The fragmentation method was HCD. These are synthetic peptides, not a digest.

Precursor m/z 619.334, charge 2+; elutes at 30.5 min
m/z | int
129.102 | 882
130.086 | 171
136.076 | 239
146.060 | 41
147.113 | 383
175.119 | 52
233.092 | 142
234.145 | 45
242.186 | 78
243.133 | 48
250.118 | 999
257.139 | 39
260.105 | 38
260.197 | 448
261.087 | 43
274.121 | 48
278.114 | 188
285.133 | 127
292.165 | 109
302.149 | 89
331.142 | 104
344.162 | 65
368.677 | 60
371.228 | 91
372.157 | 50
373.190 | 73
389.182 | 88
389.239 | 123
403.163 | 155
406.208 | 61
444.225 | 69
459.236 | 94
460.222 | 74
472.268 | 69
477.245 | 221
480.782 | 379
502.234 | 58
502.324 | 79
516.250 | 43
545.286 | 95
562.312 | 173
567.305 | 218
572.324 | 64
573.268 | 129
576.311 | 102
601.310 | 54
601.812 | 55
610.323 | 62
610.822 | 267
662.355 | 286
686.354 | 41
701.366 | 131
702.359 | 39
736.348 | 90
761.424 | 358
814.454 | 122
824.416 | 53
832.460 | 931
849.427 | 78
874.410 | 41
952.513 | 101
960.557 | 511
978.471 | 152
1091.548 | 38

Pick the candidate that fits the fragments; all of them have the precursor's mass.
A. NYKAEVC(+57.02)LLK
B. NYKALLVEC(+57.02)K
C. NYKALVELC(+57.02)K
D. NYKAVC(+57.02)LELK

Candidate D. Matched b and y ions by option: 12 for A, 10 for B, 10 for C and 19 for D.

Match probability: 0.99
Peaks accounted for: 147.113 [y1+], 260.197 [y2+], 389.239 [y3+], 502.324 [y4+], 662.355 [y5+], 761.424 [y6+], 832.460 [y7+], 960.557 [y8+], 480.782 [y8++], 562.312 [y9++], 278.114 [b2+], 406.208 [b3+], 477.245 [b4+], 576.311 [b5+], 736.348 [b6+], 368.677 [b6++], 849.427 [b7+], 978.471 [b8+], 1091.548 [b9+], 129.102 [y1-H2O+], 130.086 [y1-NH3+], 242.186 [y2-H2O+], 371.228 [y3-H2O+], 814.454 [y7-H2O+], 472.268 [y8-NH3++], 260.105 [b2-H2O+], 261.087 [b2-NH3+], 389.182 [b3-NH3+], 459.236 [b4-H2O+], 460.222 [b4-NH3+], 250.118 [a2+], 610.323 [p-H2O++], 610.822 [p-NH3++], 243.133 [internal LE], 274.121 [internal C(+57.02)L], 292.165 [internal YK], 331.142 [internal AVC(+57.02)], 373.190 [internal VC(+57.02)L], 403.163 [internal C(+57.02)LE], 444.225 [internal AVC(+57.02)L], 502.234 [internal VC(+57.02)LE], 516.250 [internal C(+57.02)LEL], 136.076 [imm Y]